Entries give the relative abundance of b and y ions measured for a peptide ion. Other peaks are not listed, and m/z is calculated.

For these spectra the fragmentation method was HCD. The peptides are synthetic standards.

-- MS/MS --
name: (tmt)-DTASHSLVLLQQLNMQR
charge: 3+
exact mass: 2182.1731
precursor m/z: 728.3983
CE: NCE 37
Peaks
{175.119, 9} [y1], {303.178, 3} [y2], {345.197, 3} [b1], {371.190, 36} [b5++], {414.706, 100} [b6++], {434.218, 4} [y3], {446.245, 3} [b2], {471.248, 43} [b7++],
{517.282, 9} [b3], {520.782, 43} [b8++], {548.261, 11} [y4], {577.324, 11} [b9++], {604.314, 38} [b4], {633.866, 2} [b10++], {661.345, 16} [y5], {697.896, 2} [b11++],
{741.373, 7} [b5], {789.404, 23} [y6], {828.405, 7} [b6], {917.462, 40} [y7], {941.489, 5} [b7], {1030.546, 44} [y8], {1040.557, 6} [b8], {1143.630, 43} [y9],
{1153.641, 3} [b9], {1242.699, 19} [y10], {1355.783, 6} [y11], {1442.815, 6} [y12]

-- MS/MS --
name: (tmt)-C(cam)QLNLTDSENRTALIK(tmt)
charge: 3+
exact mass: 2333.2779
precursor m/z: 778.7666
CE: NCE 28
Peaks
{376.276, 14} [y1], {522.840, 29} [y7++], {630.877, 100} [y9++], {1074.545, 14} [b7]

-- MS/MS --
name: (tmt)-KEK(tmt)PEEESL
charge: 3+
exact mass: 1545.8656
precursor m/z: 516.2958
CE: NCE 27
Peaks
{132.102, 17} [y1], {219.134, 34} [y2], {348.177, 2} [y3], {422.786, 100} [b3++], {487.308, 7} [b2], {535.834, 23} [b5++], {600.355, 34} [b6++], {664.877, 95} [b7++],
{703.314, 9} [y6], {708.393, 49} [b8++]

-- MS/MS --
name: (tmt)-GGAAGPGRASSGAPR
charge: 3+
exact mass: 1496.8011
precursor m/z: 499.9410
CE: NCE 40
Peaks
{172.108, 5} [y3++], {175.119, 94} [y1], {272.172, 20} [y2], {287.192, 4} [b1], {343.209, 6} [y3], {344.213, 11} [b2], {400.230, 21} [y4], {401.220, 6} [y8++],
{415.250, 46} [b3], {427.246, 18} [b8++], {478.257, 5} [y10++], {486.287, 45} [b4], {487.262, 20} [y5], {506.768, 7} [y11++], {542.286, 11} [y12++], {543.309, 100} [b5],
{549.796, 7} [b11++], {574.294, 40} [y6], {577.805, 9} [y13++], {578.307, 49} [b12++], {606.316, 10} [y14++], {613.826, 35} [b13++], {645.331, 55} [y7], {697.383, 12} [b7]

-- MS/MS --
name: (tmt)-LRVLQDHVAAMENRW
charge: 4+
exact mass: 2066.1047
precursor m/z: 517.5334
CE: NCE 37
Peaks
{364.556, 16} [b7+++], {397.578, 5} [b8+++], {420.287, 2} [b5++], {421.257, 6} [b9+++], {444.936, 2} [b10+++], {475.241, 10} [y3], {477.800, 100} [b6++], {546.330, 91} [b7++],
{595.864, 4} [b8++], {604.284, 11} [y4], {631.383, 5} [b9++], {666.901, 3} [b10++], {735.324, 11} [y5], {806.361, 18} [y6], {877.398, 20} [y7], {954.593, 2} [b6],
{976.467, 1} [y8]

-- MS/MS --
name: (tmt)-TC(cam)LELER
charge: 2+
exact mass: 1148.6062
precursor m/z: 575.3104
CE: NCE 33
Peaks
{175.119, 100} [y1], {304.162, 3} [y2], {331.218, 12} [b1], {417.246, 37} [y3], {491.249, 12} [b2], {546.288, 4} [y4], {604.333, 19} [b3], {659.372, 5} [y5],
{733.375, 66} [b4], {819.403, 12} [y6], {846.459, 29} [b5], {975.502, 37} [b6]

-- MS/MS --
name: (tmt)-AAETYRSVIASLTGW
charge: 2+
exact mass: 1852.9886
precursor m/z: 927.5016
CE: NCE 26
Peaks
{205.097, 12} [y1], {262.119, 9} [y2], {301.207, 14} [b1], {363.166, 17} [y3], {372.244, 7} [b2], {476.250, 6} [y4], {501.287, 12} [b3], {554.303, 2} [b8++],
{563.282, 7} [y5], {602.335, 7} [b4], {610.845, 9} [b9++], {634.320, 6} [y6], {646.364, 10} [b10++], {689.880, 15} [b11++], {746.422, 47} [b12++], {747.404, 6} [y7],
{765.398, 2} [b5], {796.946, 100} [b13++], {825.457, 63} [b14++], {921.499, 4} [b6], {1107.600, 3} [b8], {1220.684, 6} [b9], {1291.721, 4} [b10], {1491.837, 3} [b12],
{1553.796, 2} [y14]

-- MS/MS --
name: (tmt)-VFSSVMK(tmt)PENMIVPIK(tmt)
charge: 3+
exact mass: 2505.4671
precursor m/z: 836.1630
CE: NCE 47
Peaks
{329.239, 60} [b1], {376.276, 89} [y1], {476.307, 26} [b2], {489.360, 15} [y2], {563.339, 25} [b3], {586.413, 100} [y3], {619.373, 25} [b7++], {650.371, 51} [b4],
{685.481, 17} [y4], {732.420, 13} [b9++], {749.440, 38} [b5], {789.442, 30} [b10++], {798.565, 2} [y5], {854.962, 6} [b11++], {880.480, 27} [b6], {1237.738, 3} [b7]

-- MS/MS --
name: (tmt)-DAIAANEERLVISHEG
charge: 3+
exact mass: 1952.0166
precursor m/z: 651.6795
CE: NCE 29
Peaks
{205.082, 5} [y2], {342.141, 15} [y3], {345.197, 13} [b1], {416.234, 3} [b2], {429.173, 13} [y4], {455.759, 2} [y8++], {520.280, 10} [y9++], {529.318, 5} [b3],
{542.257, 4} [y5], {600.315, 10} [b9++], {641.325, 2} [y6], {656.857, 13} [b10++], {671.393, 5} [b5], {706.391, 40} [b11++], {754.409, 2} [y7], {762.933, 49} [b12++],
{785.435, 3} [b6], {804.921, 2} [y15++], {806.449, 100} [b13++], {874.978, 15} [b14++], {914.478, 8} [b7]

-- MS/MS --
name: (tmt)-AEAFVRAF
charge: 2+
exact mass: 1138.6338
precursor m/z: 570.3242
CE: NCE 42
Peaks
{166.086, 23} [y1], {237.123, 12} [y2], {301.207, 21} [b1], {393.224, 9} [y3], {430.250, 38} [b2], {452.266, 27} [b6++], {487.785, 2} [b7++], {492.293, 7} [y4],
{501.287, 88} [b3], {639.361, 5} [y5], {648.355, 100} [b4], {710.398, 27} [y6], {747.424, 23} [b5], {839.441, 11} [y7]

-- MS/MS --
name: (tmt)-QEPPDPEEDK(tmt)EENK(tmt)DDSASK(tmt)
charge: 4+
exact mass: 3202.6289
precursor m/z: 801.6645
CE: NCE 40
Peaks
{358.229, 56} [b1], {376.276, 12} [y1], {463.308, 15} [y2], {487.271, 100} [b2], {534.345, 8} [y3], {584.324, 11} [b3], {604.848, 4} [y7++], {621.377, 42} [y4],
{646.696, 23} [y11+++], {661.869, 8} [y8++], {685.039, 4} [y12+++], {726.391, 6} [y9++], {728.053, 5} [y13+++], {736.404, 18} [y5], {790.912, 7} [y10++], {796.404, 84} [b5],
{803.418, 62} [y15+++], {851.431, 9} [y6], {861.760, 8} [b16+++], {874.111, 5} [y17+++], {906.462, 10} [y18+++], {941.460, 2} [b12++], {943.461, 4} [b19+++], {949.476, 3} [y19+++],
{969.541, 4} [y11++], {1022.499, 2} [b7], {1204.623, 7} [y15++], {1262.137, 3} [y16++], {1266.569, 7} [b9], {1322.732, 2} [y8]